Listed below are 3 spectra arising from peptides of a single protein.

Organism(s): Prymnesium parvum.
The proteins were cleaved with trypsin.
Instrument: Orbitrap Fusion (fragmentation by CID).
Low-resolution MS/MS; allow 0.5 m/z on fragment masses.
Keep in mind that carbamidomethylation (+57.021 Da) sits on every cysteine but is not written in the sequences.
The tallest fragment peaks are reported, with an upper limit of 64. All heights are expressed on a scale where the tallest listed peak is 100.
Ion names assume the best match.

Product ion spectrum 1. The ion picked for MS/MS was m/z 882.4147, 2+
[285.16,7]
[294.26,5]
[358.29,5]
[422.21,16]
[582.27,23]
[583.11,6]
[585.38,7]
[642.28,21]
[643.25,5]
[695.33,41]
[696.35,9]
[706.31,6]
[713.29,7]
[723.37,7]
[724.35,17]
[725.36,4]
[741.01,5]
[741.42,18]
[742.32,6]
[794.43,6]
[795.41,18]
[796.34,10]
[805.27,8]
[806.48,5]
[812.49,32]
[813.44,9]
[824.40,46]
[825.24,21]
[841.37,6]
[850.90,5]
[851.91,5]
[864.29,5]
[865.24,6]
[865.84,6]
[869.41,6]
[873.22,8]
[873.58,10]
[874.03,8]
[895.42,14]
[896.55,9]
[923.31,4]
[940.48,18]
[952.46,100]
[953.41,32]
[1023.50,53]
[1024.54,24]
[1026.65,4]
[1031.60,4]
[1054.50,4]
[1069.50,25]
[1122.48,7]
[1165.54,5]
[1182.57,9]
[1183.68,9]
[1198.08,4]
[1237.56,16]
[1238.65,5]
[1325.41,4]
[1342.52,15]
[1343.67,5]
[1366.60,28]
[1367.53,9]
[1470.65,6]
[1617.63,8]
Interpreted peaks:
mz,ion
285.16,b3
294.26,y2
422.21,y4
582.27,y5
583.11,y5 isotope
642.28,b6
643.25,b6 isotope
695.33,y6
696.35,y6 isotope
723.37,b7-18
724.35,b7-17
725.36,b7-17 isotope
741.42,b7
742.32,b7 isotope
794.43,b8-18
795.41,b8-17
796.34,b8-17 isotope
812.49,b8
813.44,b8 isotope
824.40,y7
825.24,y7 isotope
841.37,a9
869.41,b9
873.58,precursor-18(2+)
895.42,y8
896.55,y8 isotope
940.48,b10
952.46,y9
953.41,y9 isotope
1023.50,y10
1024.54,y10 isotope
1069.50,b11
1122.48,y11
1165.54,b12-17
1182.57,b12
1237.56,y12
1238.65,y12 isotope
1342.52,b13
1343.67,b13 isotope
1366.60,y13
1367.53,y13 isotope
1470.65,b15
1617.63,b16
Peptide call: VNAIEDVAGAELCGAM(ox)K [99%]

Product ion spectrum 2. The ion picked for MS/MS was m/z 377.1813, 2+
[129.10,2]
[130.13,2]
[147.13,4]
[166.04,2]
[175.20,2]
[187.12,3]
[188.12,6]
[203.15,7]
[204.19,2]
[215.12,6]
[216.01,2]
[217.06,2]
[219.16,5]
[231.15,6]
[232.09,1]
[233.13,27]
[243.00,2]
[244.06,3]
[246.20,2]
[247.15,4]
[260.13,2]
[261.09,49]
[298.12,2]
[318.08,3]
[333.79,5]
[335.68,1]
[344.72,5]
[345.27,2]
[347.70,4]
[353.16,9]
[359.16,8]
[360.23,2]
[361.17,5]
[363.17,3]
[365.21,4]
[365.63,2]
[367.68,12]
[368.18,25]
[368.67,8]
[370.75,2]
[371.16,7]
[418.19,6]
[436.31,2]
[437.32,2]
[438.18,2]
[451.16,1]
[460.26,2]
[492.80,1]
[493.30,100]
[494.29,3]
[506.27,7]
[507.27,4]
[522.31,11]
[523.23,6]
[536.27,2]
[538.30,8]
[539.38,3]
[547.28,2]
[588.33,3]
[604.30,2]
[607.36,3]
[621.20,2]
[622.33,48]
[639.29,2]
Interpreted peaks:
mz,ion
130.13,y1-17
147.13,y1
233.13,a2
243.00,b2-18
261.09,b2
318.08,b3
365.21,y3
368.18,precursor-18(2+)
371.16,b4-18
436.31,y4
493.30,y5
494.29,y5 isotope
536.27,b5
604.30,y6-18
607.36,b6
622.33,y6
Peptide call: MEGAFAK [99%]

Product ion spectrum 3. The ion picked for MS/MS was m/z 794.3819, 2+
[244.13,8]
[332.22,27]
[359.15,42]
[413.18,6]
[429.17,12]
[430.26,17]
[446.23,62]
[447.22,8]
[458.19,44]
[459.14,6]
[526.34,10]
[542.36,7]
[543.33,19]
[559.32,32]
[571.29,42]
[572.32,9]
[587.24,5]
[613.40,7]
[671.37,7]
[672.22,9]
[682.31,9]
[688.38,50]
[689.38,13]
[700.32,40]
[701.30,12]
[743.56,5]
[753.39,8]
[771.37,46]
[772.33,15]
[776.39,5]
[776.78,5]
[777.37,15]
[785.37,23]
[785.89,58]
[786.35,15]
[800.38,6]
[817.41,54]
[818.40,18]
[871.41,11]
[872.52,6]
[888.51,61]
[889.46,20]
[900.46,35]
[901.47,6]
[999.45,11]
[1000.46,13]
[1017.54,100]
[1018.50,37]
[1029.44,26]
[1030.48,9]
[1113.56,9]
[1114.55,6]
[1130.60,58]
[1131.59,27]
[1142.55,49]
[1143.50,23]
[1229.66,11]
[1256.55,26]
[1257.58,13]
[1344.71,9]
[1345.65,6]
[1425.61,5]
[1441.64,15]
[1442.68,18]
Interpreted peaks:
mz,ion
244.13,b2
332.22,y3
359.15,b3
429.17,y4-17
430.26,a4
446.23,y4
447.22,y4 isotope
458.19,b4
459.14,b4 isotope
542.36,y5-17
543.33,a5
559.32,y5
571.29,b5
572.32,b5 isotope
671.37,y6-17
682.31,b6-18
688.38,y6
689.38,y6 isotope
700.32,b6
701.30,b6 isotope
753.39,b7-18
771.37,b7
772.33,b7 isotope
785.37,precursor-18(2+)
800.38,y7-17
817.41,y7
818.40,y7 isotope
871.41,y8-17
888.51,y8
889.46,y8 isotope
900.46,b8
901.47,b8 isotope
999.45,y9-18
1000.46,y9-17
1017.54,y9
1018.50,y9 isotope
1029.44,b9
1030.48,b9 isotope
1113.56,y10-17
1130.60,y10
1131.59,y10 isotope
1142.55,b10
1143.50,b10 isotope
1229.66,y11
1256.55,b11
1257.58,b11 isotope
1344.71,y12
1345.65,y12 isotope
1441.64,b13
Peptide call: GWDVIEAEELNGQK [99%]

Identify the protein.
Glycerol-3-phosphate dehydrogenase [NAD(+)] (AB1Y20_003478, A0AB34JF36).

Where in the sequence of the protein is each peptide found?
MEGAFAK (130-136), VNAIEDVAGAELCGAMK (225-241), GWDVIEAEELNGQK (326-339).

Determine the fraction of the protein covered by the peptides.
The protein has 385 residues and they cover 38 of them (10%).